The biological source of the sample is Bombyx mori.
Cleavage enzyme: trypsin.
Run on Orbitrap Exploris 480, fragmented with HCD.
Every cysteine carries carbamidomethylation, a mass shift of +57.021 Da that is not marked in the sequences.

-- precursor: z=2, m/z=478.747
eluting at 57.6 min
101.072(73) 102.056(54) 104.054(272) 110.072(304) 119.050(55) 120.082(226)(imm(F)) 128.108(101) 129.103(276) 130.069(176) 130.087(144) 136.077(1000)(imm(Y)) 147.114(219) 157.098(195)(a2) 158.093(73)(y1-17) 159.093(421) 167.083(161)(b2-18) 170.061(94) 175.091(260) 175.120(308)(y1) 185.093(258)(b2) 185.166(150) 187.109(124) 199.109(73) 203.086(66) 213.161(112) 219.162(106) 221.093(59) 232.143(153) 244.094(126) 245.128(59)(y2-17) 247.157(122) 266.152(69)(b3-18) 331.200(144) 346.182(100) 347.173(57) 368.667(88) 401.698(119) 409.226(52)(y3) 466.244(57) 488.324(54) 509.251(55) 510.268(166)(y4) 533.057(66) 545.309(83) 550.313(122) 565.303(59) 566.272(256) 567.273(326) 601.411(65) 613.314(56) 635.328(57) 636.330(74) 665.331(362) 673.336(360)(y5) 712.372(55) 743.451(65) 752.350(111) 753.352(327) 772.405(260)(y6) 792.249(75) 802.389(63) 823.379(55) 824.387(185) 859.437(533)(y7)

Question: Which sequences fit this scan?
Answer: PSVYTFSR [99%]